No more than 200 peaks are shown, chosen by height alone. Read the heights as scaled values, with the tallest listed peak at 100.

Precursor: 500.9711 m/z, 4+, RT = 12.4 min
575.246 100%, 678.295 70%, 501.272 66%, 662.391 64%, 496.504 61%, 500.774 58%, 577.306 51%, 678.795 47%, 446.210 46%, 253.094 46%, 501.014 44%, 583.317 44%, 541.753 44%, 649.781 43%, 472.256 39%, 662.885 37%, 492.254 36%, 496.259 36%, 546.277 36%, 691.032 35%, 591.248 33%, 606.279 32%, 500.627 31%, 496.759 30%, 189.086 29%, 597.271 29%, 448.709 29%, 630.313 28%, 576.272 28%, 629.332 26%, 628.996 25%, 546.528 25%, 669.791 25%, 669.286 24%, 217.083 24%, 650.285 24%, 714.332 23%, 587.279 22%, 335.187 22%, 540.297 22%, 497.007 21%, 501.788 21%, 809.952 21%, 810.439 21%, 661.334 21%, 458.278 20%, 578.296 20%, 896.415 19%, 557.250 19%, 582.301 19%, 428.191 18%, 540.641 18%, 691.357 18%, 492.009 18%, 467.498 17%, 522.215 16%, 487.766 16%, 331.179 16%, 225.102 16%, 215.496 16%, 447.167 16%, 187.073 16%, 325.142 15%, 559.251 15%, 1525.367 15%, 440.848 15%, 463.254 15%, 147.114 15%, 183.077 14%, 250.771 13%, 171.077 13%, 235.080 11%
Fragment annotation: 147.114: y1 +K | 335.187: y3 +ST | 472.256: y4 +H | 630.313: y6 +GT | 896.415: y8 +HE | 448.709: y8++ | 541.753: y10++ +AD | 606.279: y11++ +E | 649.781: y12++ +S | 678.295: y13++ +G | 331.179: b3 +KMA | 446.210: b4 +D | 575.246: b5 +E | 597.271: y11-H2O++ | 669.286: y13-H2O++ | 669.791: y13-NH3++ | 428.191: b4-H2O | 557.250: b5-H2O | 650.285: y12++ M+1 | 678.795: y13++ M+1
Match: KMADEAGSEADHEGTHSTK
Est. probability: 0.99
Modifications: none
Matched intensity: 33%
Bond coverage: 12 of 18
Protein's organism: Homo sapiens
Neutral mass: 1999.855 Da
Residues whose order the peaks leave open: K1-A3, A10-D11, H12-E13, G14-T15, S17-T18

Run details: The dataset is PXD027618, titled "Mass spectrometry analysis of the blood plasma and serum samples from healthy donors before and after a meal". The biological material was derived from Homo sapiens. Healthy donors gave serum before a meal and 3, 5, 7 and 9 h after a meal to follow how microbiota-derived (non-human) peptides in the bloodstream change over time after food intake. Serum peptidomes were searched against a combined human and human-microbiota protein database. Serum mixed with guanidine hydrochloride; peptides separated from proteins by 10 kDa ultrafiltration; desalted on C18 SPE; nano-LC-MS/MS on Q Exactive HF, label-free. Proteolytic digestion was not part of the sample preparation. Data acquired on Q Exactive HF.